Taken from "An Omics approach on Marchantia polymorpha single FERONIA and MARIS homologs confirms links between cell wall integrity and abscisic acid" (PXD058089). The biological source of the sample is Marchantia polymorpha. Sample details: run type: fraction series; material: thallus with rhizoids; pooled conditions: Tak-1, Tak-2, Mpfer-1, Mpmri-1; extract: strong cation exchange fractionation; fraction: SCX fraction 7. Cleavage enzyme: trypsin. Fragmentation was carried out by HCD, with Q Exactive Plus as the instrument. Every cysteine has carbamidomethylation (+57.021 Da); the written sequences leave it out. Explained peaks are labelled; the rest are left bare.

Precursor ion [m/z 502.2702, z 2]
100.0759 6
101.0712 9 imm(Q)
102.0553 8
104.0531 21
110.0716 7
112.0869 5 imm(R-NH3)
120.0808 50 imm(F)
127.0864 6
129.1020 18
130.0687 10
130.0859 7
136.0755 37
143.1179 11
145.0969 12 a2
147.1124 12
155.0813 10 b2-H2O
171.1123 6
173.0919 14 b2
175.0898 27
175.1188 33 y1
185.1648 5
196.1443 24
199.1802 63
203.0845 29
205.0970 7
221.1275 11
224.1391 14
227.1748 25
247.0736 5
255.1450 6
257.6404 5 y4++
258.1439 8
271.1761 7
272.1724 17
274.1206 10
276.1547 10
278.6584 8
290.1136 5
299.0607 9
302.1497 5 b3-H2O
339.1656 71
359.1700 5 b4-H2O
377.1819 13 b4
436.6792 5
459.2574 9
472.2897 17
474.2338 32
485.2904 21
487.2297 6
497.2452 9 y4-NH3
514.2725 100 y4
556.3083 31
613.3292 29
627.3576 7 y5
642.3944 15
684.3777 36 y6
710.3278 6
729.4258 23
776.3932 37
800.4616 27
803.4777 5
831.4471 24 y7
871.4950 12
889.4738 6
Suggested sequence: ATFGIPNQR (99%)
Mods: none
Elemental formula: C44H70N14O13
Monoisotopic mass: 1002.5247 Da
Share of listed intensity explained: 30%
Bond coverage: 5 of 8
Residues the ladder does not order: A1-T2, P6-Q8